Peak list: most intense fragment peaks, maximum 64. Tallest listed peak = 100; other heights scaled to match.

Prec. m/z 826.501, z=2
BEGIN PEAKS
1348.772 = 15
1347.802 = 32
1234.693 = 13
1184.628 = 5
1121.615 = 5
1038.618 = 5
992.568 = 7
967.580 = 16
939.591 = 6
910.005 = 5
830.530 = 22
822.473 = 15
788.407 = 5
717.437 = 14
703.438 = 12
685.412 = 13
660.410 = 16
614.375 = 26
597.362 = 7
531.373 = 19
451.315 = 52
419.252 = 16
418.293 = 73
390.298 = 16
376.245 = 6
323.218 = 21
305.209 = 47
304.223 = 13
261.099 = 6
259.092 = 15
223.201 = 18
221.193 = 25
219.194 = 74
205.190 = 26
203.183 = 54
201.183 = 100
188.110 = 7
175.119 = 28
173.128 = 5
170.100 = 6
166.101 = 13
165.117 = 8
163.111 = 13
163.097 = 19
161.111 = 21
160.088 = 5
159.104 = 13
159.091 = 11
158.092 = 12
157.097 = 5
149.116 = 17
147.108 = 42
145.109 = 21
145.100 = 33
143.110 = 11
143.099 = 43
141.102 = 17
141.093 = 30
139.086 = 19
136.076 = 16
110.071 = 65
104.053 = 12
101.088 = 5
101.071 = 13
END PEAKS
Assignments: 451.32 is y1 +K[iTRAQ8plex] | 614.38 is y2 +Y | 685.41 is y3 +A | 822.47 is y4 +H | 992.57 is y6 +GL | 1121.62 is y7 +E | 1234.69 is y8 +L | 418.29 is b1 +[iTRAQ8plex]-I | 531.37 is b2 +L | 660.41 is b3 +E | 717.44 is b4 +G | 830.53 is b5 +L | 967.58 is b6 +H | 1038.62 is b7 +A | 390.30 is a1 | 110.07 is imm. H | 136.08 is imm. Y | 305.21 is whole tag
Best match: [iTRAQ8plex]-ILEGLHAYK[iTRAQ8plex], firm
Mods: an iTRAQ 8-plex tag on the N-terminus and an iTRAQ 8-plex tag on K9; Monoisotopic mass: 1650.9919 Da; Explained intensity: 33%; Source protein: Uncharacterized protein (PCOR1329_LOCUS6440, A0ABN9PYR0); Residues: 67-75; Observed mass: 1650.987 Da; Stretches of unproven order: none

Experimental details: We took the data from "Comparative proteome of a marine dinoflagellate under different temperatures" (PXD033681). Source species: Prorocentrum donghaiense. The study asks how temperature changes the proteome of the marine dinoflagellate Prorocentrum donghaiense. Cultures were acclimated semi-continuously at 19, 22, 25 and 28 °C, and two biological replicates per temperature were combined in one iTRAQ 8-plex set that was fractionated before LC-MS/MS. The sample: material: cells; medium: K medium in filtered seawater (30 psu); itraq mix: 19, 22, 25 and 28 °C, two biological replicates each. Digestion of the proteins employed trypsin. Instrument used: Q Exactive. Fragmentation used: HCD.